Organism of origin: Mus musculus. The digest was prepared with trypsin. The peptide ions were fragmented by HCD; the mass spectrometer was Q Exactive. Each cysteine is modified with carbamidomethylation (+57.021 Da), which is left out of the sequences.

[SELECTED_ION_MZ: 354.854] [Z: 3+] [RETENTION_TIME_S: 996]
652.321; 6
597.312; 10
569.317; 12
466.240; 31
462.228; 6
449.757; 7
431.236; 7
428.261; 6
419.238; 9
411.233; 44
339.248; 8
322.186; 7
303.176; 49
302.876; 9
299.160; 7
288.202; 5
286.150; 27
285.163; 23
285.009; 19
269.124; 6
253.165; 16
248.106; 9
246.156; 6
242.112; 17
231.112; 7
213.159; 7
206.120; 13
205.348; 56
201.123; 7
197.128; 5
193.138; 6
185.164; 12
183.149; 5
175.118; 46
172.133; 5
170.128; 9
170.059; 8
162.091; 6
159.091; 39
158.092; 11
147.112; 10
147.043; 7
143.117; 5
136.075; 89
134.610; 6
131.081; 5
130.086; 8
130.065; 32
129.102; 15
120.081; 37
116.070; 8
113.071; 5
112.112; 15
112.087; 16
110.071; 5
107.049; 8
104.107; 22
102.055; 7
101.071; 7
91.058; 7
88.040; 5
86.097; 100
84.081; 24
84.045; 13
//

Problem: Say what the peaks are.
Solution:
immonium Q-17 84.05
immonium L/I 86.10
immonium D 88.04
immonium Q 101.07
immonium R-17 112.09
a1 112.11
immonium Y 136.08
y1-17 158.09
immonium W 159.09
y1 175.12
b3^2 206.12
y2-17 286.15
b4^2 299.16
y2 303.18
b3 411.23
y6^2 462.23
y3 466.24
a4 569.32
b4 597.31
y4 652.32

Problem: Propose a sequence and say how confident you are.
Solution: [+26.0157]-IRDWYQR
Confidence: 85%
Next best: -

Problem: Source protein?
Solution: Keratin, type I cytoskeletal 14 (Krt14, Q61781), residues 153 to 159 (shared; other genes: 5).

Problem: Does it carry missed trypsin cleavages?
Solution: 1, namely after R2.

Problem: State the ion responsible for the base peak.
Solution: The m/z 86.097 peak is immonium L/I, meaning the immonium ion of leucine or isoleucine.

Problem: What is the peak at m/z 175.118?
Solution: The ion at m/z 175.118 is y1, corresponding to the last residue (R), charge 1+.